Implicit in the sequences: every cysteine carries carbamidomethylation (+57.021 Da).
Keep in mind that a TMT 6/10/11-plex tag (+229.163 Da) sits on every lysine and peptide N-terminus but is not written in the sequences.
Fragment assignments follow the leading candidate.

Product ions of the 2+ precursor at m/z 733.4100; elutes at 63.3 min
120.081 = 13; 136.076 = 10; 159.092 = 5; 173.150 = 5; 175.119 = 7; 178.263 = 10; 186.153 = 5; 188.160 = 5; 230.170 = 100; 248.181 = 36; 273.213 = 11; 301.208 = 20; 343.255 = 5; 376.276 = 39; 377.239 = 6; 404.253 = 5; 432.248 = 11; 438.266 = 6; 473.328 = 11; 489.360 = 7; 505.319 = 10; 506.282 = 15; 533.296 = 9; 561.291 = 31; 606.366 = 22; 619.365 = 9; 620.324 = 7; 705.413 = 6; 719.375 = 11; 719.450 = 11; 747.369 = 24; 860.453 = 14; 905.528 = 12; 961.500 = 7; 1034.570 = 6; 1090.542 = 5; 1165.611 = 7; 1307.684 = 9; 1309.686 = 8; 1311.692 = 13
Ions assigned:
376.28  y1
505.32  y2
606.37  y3
719.45  y4
905.53  y5
1034.57  y6
1165.61  y7
301.21  b1
432.25  b2
561.29  b3
747.37  b4
860.45  b5
961.50  b6
1090.54  b7
273.21  a1
404.25  a2
533.30  a3
719.38  a4
159.09  imm. W
230.17  whole tag
Proposed peptide: AMEWITEK
ID confidence: secure
Other possibilities: n/a
PTMs: only the fixed ones
Elemental formula: C61[13C]8H110N12[15N]2O18S
Precursor mass error: +0.1 ppm
Measured neutral mass: 1464.805 Da
Order not shown by the fragments: none

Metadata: Source species: Cricetulus griseus. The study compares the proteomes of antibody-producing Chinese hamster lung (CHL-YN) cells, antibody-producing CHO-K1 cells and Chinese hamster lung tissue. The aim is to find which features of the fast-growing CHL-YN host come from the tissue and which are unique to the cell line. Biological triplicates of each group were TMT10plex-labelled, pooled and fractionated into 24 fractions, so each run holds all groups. Recorded for this sample: tmt channels: CHO-K1-IgG cells, CHL-YN-IgG cells, lung tissue (triplicates); fraction: 12. The sample was digested using trypsin. Setup: Orbitrap Fusion Lumos, HCD.